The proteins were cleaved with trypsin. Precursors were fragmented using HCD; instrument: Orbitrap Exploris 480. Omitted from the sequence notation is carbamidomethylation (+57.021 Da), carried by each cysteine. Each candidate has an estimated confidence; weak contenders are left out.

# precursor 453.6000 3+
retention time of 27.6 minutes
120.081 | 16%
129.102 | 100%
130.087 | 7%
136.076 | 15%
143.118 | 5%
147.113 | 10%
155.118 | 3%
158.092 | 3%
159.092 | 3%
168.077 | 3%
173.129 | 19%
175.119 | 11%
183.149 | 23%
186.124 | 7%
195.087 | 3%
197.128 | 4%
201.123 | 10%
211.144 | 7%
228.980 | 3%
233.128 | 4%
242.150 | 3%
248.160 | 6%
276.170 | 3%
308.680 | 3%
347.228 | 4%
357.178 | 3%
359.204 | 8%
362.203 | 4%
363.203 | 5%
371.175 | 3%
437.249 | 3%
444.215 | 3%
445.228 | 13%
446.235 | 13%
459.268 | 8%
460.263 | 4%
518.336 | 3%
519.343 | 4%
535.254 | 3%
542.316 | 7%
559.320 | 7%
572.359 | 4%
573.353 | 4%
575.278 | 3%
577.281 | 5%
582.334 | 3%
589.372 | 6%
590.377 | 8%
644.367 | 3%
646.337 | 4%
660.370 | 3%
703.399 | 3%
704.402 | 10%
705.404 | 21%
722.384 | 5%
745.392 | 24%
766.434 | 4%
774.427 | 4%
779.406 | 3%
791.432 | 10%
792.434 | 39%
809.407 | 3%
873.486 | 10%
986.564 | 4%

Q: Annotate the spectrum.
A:
mz,ion
120.081,F immonium
129.102,y1-H2O+
130.087,y1-NH3+
147.113,y1+
276.170,b2+
347.228,b6-H2O++
437.249,y7++
535.254,y4+
542.316,b9++
745.392,y6+
873.486,y7+
986.564,y8+

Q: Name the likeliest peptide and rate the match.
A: FKPIKPLCVEK
Confidence in the match: 0.99

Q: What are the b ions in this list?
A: b2 and b9.

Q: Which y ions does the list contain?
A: y1, y4, y6, y7 and y8.

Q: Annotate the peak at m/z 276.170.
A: At m/z 276.170: b2+, corresponding to the first 2 residues (FK), charge 1+.

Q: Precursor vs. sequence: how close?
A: The error is -0.7 ppm, given a calculated m/z of 453.6003.